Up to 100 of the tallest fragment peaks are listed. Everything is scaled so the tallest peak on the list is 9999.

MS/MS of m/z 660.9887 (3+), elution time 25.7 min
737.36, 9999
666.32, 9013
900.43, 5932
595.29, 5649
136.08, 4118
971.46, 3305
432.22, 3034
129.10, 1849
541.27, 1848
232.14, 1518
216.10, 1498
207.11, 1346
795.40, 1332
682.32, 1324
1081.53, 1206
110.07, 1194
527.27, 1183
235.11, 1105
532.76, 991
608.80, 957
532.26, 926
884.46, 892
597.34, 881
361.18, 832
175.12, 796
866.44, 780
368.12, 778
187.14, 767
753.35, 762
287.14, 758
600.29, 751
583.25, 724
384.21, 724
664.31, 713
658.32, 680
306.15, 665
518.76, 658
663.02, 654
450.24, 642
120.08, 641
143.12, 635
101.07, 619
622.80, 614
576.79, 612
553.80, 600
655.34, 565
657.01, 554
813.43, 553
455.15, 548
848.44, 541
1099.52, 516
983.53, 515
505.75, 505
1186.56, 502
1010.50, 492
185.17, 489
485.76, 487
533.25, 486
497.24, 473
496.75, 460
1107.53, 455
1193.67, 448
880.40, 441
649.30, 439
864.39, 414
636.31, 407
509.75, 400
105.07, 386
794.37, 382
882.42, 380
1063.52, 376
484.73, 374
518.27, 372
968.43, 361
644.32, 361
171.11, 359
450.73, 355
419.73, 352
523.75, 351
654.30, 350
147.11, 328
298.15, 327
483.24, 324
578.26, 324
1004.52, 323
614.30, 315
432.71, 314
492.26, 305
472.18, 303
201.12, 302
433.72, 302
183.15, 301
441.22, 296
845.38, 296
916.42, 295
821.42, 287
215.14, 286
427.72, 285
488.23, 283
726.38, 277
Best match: DDHSKVISQAYAAYAEGR
Match probability: 99%
Modified residues: none
Mass error: +5.3 ppm
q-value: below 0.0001
Species: Methanococcus maripaludis
Neutral mass: 1979.944 Da
Order taken from the database: D1-H3
Assignments: 737.36 y7 | 666.32 y6 | 900.43 y8 | 595.29 y5 | 136.08 Y immonium | 971.46 y9 | 432.22 y4 | 541.27 b10^2 | 232.14 y2 | 216.10 internal SQ | 207.11 internal AY-CO | 795.40 b7 | 682.32 b6 | 1081.53 b10 | 110.07 H immonium | 235.11 internal AY | 532.76 b10-NH3^2 | 532.26 b10-H2O^2 | 361.18 y3 | 175.12 y1 | 368.12 b3 | 287.14 internal SQA | 583.25 b5 | 664.31 b6-H2O | 658.32 b12^2 | 306.15 internal AYA | 101.07 Q immonium | 622.80 b11^2 | 455.15 b4 | 1099.52 y10 | 505.75 b9^2 | 1186.56 y11 | 1010.50 b9 | 497.24 b9-NH3^2 | 496.75 b9-H2O^2 | 1063.52 b10-H2O | 298.15 y5^2 | 578.26 y5-NH3 | 614.30 b11-NH3^2 | 432.71 b8-H2O^2 | 201.12 internal IS

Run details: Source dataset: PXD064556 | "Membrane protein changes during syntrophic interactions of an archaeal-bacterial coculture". Organisms in this study: Nitratidesulfovibrio vulgaris str. Hildenborough and Methanococcus maripaludis S2. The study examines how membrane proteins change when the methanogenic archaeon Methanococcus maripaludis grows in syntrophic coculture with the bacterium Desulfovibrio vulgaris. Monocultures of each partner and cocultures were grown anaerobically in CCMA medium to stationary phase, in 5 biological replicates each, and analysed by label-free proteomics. Conditions of this sample: material: whole cells; medium: CCMA medium, anaerobic, 37 °C; time: stationary phase. The proteins underwent trypsin digestion. Fragmentation by HCD; spectra measured on Orbitrap Exploris 480.